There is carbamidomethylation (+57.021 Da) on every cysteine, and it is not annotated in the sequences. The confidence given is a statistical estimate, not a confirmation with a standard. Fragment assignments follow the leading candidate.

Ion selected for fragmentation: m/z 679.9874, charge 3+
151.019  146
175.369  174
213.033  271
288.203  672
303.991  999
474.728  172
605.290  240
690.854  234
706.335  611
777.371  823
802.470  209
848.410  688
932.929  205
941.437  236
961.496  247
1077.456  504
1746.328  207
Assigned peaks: 777.371 = y8, 848.410 = y9, 706.335 = y7, 1077.456 = b10, 961.496 = y10, 605.290 = y6, 941.437 = y18^2+, 932.929 = y18-17^2+
Plausible peptides:
1) GVGDGRDQYELAATSEQGGK	high
Calculated mass: 2036.9399 Da
Precursor error: +0.2 ppm
Explained intensity: 54%
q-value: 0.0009
Taxon: Danio rerio
Order taken from the database: G1-V2, G3-E10, S15-K20

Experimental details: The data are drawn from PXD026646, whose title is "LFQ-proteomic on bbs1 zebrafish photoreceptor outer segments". This sample is of Danio rerio origin. Experimental condition: material: photoreceptor outer segments (retina); genotype: bbs1 knockout; time: adult, 5 months; extract: sucrose gradient enriched outer segments. The digesting enzyme was trypsin. Which instrument and fragmentation? Q Exactive HF and HCD.